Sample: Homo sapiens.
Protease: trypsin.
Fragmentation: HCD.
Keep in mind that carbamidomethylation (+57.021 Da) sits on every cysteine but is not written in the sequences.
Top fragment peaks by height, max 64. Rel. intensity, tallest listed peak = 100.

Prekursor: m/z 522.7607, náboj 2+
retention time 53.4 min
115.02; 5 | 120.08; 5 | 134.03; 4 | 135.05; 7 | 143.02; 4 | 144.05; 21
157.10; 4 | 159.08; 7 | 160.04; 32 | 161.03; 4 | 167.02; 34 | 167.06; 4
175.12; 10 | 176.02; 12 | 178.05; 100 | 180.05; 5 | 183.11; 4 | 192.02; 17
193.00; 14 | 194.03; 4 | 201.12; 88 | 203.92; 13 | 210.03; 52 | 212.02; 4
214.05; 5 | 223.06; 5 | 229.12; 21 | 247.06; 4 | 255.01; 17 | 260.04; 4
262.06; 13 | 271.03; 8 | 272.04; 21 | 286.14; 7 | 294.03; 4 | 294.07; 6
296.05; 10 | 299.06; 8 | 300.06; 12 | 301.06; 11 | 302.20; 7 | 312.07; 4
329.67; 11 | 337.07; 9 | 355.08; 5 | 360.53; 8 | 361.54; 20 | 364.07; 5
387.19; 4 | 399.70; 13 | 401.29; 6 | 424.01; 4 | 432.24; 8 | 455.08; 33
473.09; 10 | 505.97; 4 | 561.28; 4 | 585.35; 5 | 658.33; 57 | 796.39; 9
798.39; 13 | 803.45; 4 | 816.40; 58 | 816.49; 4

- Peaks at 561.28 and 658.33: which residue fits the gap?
  That is a gap of 97.05, so it matches proline (P) (residue mass 97.05).

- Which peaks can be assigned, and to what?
  y1 at 175.12, a2 at 201.12, b2 at 229.12, b3 at 286.14, y5++ at 329.67, b4 at 387.19, y7-H2O++ at 399.70, y3 at 432.24, y4 at 561.28, y5 at 658.33, y7-H2O at 798.39, y7 at 816.40

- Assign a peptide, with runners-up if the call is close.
  DIGTPEAWR, firm, 99%